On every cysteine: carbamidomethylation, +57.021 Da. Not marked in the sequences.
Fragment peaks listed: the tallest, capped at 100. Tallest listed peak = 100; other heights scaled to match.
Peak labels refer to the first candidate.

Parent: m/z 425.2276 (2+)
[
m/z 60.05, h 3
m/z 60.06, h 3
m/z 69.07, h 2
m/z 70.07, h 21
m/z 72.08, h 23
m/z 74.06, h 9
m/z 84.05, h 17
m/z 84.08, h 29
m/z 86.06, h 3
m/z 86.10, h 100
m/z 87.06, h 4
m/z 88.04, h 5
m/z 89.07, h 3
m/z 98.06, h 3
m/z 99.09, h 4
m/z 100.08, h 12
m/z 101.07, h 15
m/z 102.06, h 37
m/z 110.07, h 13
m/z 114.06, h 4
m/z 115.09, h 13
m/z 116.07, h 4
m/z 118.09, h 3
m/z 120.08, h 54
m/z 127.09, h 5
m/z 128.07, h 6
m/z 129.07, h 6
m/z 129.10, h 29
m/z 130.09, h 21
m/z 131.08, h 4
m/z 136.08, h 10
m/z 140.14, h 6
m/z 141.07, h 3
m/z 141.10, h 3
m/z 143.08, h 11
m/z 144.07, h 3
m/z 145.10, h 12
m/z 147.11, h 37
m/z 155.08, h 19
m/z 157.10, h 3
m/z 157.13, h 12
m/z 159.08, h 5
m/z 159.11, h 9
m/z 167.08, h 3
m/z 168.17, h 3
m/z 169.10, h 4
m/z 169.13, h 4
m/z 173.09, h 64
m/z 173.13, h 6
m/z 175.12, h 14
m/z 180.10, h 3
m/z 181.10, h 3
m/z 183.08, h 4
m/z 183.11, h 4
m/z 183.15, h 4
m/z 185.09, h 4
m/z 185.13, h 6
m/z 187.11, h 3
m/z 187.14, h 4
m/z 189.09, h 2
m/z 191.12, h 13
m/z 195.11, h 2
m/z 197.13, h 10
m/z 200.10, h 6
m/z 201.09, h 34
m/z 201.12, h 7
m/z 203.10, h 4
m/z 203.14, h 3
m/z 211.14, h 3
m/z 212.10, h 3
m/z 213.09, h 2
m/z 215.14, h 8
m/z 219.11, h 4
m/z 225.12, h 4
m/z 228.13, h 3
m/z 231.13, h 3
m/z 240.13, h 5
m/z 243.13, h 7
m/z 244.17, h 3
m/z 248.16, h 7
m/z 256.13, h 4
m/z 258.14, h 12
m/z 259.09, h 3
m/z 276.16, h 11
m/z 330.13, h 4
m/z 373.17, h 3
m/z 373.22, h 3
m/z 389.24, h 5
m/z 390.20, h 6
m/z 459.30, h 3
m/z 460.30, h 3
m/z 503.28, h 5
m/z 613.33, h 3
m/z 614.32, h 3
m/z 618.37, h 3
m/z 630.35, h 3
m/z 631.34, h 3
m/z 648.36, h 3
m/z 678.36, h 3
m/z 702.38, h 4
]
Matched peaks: imm. E-H2O = 84.05, imm. K-NH3 = 84.08, imm. L/I = 86.10, imm. N = 87.06, imm. Q = 101.07, imm. E = 102.06, imm. F = 120.08, y1-H2O = 129.10, y1-NH3 = 130.09, y1 = 147.11, a2 = 191.12, b2 = 219.11, y2-H2O = 258.14, y2 = 276.16, y3-NH3 = 373.17, y3 = 390.20, y4 = 503.28, y5-H2O = 613.33, y5-NH3 = 614.32, y5 = 631.34, y6 = 702.38
Possible identities: {"FAQLNEK": "99%"}
Mods: none; Calculated monoisotopic mass: 848.4392 Da; Cleavages seen: 6 of 6; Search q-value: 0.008; Observed mass: 848.441 Da

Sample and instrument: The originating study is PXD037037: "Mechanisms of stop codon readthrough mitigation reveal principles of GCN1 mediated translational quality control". The study covers Caenorhabditis elegans and Homo sapiens. Cleavage enzyme: trypsin. The measurements used Q Exactive HF as the mass spectrometer and HCD for fragmentation.